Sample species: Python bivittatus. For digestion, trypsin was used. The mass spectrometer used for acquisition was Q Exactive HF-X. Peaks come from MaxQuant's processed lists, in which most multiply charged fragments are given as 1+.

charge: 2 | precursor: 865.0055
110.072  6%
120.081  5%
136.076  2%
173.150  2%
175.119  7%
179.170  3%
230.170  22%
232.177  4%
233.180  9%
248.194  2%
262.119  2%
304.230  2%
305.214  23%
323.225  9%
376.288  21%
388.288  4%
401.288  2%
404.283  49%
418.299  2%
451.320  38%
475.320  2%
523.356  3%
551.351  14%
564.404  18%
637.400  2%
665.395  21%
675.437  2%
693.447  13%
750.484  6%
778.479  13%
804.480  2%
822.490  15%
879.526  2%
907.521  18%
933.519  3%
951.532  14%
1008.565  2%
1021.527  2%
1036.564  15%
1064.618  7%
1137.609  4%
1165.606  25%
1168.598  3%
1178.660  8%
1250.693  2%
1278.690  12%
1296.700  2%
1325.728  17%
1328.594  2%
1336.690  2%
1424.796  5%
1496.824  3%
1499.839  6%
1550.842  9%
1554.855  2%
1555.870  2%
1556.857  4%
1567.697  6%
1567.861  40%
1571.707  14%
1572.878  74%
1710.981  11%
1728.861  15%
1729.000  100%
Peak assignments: 451.320 y1, 564.404 y2, 693.447 y3, 822.490 y4, 951.532 y5, 1064.618 y6, 1178.660 y7, 1325.728 y8, 404.283 b1, 551.351 b2, 665.395 b3, 778.479 b4, 907.521 b5, 1036.564 b6, 1165.606 b7, 1278.690 b8, 675.437 y3-18, 804.480 y4-18, 933.519 y5-18, 376.288 a1, 523.356 a2, 637.400 a3, 750.484 a4, 879.526 a5, 1008.565 a6, 1137.609 a7, 1250.693 a8, 1729.000 prec, 262.119 int(FN), 120.081 immonium F, 305.214 cleaved tag
Peptide matches:
- [TMTpro]-VFNLEEELK[TMTpro] | 99%
Elemental formula: C67[13C]14H131N13[15N]4O23 | Calculated monoisotopic mass: 1727.9955 Da | Error: +0.6 ppm | Share of listed intensity explained: 63% | Organism: Python bivittatus | Neutral mass: 1727.996 Da | Order not fixed by the main ion series: none